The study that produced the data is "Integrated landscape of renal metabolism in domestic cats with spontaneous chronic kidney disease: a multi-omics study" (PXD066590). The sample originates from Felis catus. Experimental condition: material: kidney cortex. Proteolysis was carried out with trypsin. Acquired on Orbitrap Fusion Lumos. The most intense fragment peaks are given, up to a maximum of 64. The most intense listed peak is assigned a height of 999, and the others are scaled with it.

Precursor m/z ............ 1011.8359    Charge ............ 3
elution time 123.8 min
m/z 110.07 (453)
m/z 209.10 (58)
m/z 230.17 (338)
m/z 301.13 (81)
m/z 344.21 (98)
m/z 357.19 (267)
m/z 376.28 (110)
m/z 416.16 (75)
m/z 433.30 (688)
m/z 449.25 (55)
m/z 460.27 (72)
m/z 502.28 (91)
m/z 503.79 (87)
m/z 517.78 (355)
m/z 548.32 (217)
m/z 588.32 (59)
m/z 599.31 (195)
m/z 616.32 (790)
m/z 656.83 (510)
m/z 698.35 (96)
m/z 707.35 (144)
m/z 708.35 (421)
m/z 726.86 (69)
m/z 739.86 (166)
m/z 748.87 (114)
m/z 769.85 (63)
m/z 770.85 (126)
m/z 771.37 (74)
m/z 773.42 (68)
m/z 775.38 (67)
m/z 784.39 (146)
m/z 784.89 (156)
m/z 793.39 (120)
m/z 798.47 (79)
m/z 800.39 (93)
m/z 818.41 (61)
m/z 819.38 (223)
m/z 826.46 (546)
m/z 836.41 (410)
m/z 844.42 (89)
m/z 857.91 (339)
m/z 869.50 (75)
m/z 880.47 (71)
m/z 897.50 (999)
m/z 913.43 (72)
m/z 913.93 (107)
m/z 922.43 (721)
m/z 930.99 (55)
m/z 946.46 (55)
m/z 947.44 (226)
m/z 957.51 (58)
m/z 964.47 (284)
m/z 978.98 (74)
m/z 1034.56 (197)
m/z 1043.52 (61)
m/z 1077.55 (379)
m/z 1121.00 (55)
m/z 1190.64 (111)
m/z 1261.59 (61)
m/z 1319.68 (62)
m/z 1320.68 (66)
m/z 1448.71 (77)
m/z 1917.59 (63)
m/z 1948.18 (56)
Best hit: [+229.1629]-NASNPLAHYDTTAEEILQQC[+57.0215]DGK[+229.1629] 99%
Mods: a TMT 6/10/11-plex tag on the N-terminus, carbamidomethylation on C20 and a TMT 6/10/11-plex tag on K23
Molecular formula: C123[13C]8H207N33[15N]2O45S
Calculated monoisotopic mass: 3032.4915 Da
Share of listed intensity explained: 86%
Bonds covered: 19 of 22
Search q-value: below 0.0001
Protein: Cystathionine beta-synthase (CBS, A0ABI7ZK01)
Position in protein: 464-486
Measured neutral mass: 3032.486 Da
Order taken from the database: A2-S3, P5-L6, T12-A13
Assigned peaks: y1 376.28 | y2 433.30 | y3 548.32 | y4 708.35 | y5 836.41 | y6 964.47 | y7 1077.55 | y8 1190.64 | y9 1319.68 | y10 1448.71 | b1 344.21 | b3 502.28 | b4 616.32 | b6 826.46 | b7 897.50 | b8 1034.56 | b8++ 517.78 | b9++ 599.31 | b10++ 656.83 | b11++ 707.35 | b13++ 793.39 | b14++ 857.91 | b15++ 922.43 | b16++ 978.98 | y5-H2O 818.41 | y5-NH3 819.38 | y6-H2O 946.46 | y6-NH3 947.44 | b7-NH3 880.47 | b11-H2O++ 698.35 | b12-H2O++ 748.87 | b13-H2O++ 784.39 | b15-H2O++ 913.43 | b15-NH3++ 913.93 | a6 798.47 | a7 869.50 | internal AH 209.10 | internal HY 301.13 | internal HYD 416.16 | immonium H 110.07 | tag ion 230.17 | b13-H2O++ iso1 784.89 | y9 iso1 1320.68